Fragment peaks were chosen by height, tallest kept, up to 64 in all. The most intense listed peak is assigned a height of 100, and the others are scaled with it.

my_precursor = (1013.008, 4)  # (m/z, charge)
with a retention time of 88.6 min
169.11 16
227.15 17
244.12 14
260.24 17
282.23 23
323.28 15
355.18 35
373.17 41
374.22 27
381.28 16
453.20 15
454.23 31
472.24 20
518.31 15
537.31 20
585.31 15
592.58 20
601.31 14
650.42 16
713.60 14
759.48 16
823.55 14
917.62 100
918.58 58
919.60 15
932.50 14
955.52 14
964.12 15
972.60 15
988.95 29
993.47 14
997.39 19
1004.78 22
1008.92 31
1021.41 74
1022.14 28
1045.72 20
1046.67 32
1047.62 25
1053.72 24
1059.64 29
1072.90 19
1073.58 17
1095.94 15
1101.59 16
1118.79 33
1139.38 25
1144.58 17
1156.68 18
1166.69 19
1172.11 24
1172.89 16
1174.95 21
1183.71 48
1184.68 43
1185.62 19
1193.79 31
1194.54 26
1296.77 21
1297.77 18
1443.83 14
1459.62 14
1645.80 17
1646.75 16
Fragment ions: 260.24 -> y2+; 537.31 -> y4+; 650.42 -> y5+; 917.62 -> y8+; 1046.67 -> y9+; 1183.71 -> y10+; 592.58 -> y10++; 1296.77 -> y11+; 1443.83 -> y12+; 373.17 -> b3+; 472.24 -> b4+; 1022.14 -> b17++; 1166.69 -> y10-NH3+; 227.15 -> b2-H2O+; 355.18 -> b3-H2O+; 454.23 -> b4-H2O+; 585.31 -> b5-H2O+; 1008.92 -> precursor-H2O++++; 918.58 -> y8+ isotope; 1047.62 -> y9+ isotope; 1184.68 -> y10+ isotope; 1297.77 -> y11+ isotope
Likeliest peptide: EDQVMQQNPPKFDKIEDMAM[Oxidation]LTFLHEPAVLYNLK (0.35); else EDQVMQQNPPKFDKIEDM[Oxidation]AMLTFLHEPAVLYNLK (0.30); else EDQVM[Oxidation]QQNPPKFDKIEDMAMLTFLHEPAVLYNLK (0.20)
The peaks do not settle the modification site.
Protein: Myosin-7 (MYH7, P12883) | Protein positions: 73-106 | Taxon: Homo sapiens | Precursor neutral mass: 4048.003 Da

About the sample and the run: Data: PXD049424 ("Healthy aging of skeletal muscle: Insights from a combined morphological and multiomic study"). The sample under study is from Homo sapiens. Sample details: material: skeletal muscle biopsy; clinical group: healthy (no neuromuscular disorder); extract: whole tissue protein lysate, tryptic digest. Digestion: trypsin. Instrument: Orbitrap Fusion Lumos, HCD. The fragment scans are low resolution (about ±0.5 m/z).